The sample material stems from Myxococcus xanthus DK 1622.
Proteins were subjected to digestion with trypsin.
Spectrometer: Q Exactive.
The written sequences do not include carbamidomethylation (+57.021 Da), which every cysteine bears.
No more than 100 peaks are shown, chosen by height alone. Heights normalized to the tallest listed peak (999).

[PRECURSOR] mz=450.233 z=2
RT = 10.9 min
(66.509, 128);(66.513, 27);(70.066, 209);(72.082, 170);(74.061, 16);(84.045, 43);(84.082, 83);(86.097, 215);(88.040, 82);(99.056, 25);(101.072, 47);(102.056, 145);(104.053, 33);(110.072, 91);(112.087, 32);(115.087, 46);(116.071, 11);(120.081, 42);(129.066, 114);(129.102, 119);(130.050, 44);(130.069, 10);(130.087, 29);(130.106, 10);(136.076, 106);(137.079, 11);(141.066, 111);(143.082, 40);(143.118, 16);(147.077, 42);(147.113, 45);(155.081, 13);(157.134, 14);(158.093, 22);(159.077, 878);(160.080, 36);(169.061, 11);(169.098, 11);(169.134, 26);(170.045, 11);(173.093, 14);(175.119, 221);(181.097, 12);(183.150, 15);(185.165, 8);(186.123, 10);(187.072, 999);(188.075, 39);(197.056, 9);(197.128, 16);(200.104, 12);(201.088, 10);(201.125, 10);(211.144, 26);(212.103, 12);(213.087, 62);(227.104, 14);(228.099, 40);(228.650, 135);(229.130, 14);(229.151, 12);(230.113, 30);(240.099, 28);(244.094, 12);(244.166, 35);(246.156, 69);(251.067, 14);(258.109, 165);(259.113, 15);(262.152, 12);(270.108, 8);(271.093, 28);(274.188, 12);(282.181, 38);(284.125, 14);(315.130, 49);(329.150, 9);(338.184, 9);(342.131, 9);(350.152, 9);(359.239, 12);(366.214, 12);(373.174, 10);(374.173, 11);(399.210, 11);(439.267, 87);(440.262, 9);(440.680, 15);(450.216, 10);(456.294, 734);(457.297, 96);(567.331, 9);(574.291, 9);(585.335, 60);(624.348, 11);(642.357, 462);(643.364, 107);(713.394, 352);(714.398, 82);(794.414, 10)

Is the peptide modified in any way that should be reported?
No, none to report.

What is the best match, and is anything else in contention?
DAAGEPLAR 99%

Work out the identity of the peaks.
175.119 → y1
246.156 → y2
359.239 → y3
456.294 → y4
228.650 → y4++
585.335 → y5
642.357 → y6
713.394 → y7
187.072 → b2
258.109 → b3
315.130 → b4
158.093 → y1-NH3
229.130 → y2-NH3
439.267 → y4-NH3
567.331 → y5-H2O
624.348 → y6-H2O
169.061 → b2-H2O
240.099 → b3-H2O
88.040 → a1
159.077 → a2
230.113 → a3
101.072 → int. AG-CO
115.087 → int. AA-CO
129.066 → int. AG
143.082 → int. AA
183.150 → int. PL-CO
200.104 → int. AAG
211.144 → int. PL
227.104 → int. EP
282.181 → int. PLA
284.125 → int. GEP
70.066 → imm P
84.045 → imm E-H2O
86.097 → imm L/I
102.056 → imm E
112.087 → imm R-NH3
130.069 → int. AG iso1
160.080 → a2 iso1
188.075 → b2 iso1
229.151 → y4++ iso1
259.113 → b3 iso1
457.297 → y4 iso1
643.364 → y6 iso1
714.398 → y7 iso1

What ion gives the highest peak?
The peak at m/z 187.072 belongs to b2, i.e. the first 2 residues (DA), charge 1+.

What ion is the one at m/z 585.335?
Peak m/z 585.335 -> y5: the last 5 residues (EPLAR), charge 1+.

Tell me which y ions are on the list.
y1, y2, y3, y4, y5, y6 and y7.

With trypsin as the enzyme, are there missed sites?
None.